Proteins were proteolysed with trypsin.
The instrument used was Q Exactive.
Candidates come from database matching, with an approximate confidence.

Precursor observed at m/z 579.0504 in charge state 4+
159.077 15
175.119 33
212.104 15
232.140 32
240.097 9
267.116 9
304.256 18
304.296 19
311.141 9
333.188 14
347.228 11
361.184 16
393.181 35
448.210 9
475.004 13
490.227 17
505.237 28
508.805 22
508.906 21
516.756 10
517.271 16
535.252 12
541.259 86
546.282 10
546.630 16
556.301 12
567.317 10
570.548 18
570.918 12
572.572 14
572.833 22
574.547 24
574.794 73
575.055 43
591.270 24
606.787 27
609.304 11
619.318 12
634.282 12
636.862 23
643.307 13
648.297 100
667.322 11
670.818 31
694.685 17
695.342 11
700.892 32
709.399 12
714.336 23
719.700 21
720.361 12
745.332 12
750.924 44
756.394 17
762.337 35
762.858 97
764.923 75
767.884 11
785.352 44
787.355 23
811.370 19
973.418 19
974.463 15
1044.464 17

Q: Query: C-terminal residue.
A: Arginine, R.

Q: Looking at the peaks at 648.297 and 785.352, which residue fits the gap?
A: gap=137.055; residue=histidine (H); residue mass=137.059

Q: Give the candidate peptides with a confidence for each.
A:
1. RPILGRPPEQQQQHGTEEGR (confidence 99%)

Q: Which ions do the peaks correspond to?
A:
m/z 159.077: internal GT
m/z 175.119: y1
m/z 232.140: y2
m/z 347.228: b6(2+)
m/z 361.184: y3
m/z 393.181: y7(2+)
m/z 448.210: y8-H2O(2+)
m/z 490.227: y4
m/z 508.805: b9(2+)
m/z 572.833: b10(2+)
m/z 574.547: precursor-H2O(4+)
m/z 574.794: precursor-NH3(4+)
m/z 591.270: y5
m/z 636.862: b11(2+)
m/z 648.297: y6
m/z 694.685: b18(3+)
m/z 700.892: b12(2+)
m/z 719.700: y19(3+)
m/z 762.337: y13(2+)
m/z 764.923: b13(2+)
m/z 785.352: y7

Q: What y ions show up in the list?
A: y1, y2, y3, y4, y5, y6, y7, y13 and y19.

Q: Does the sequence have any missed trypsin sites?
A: The peptide contains none.

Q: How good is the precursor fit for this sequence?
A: Calculation gives m/z 579.0506, hence an error of -0.4 ppm.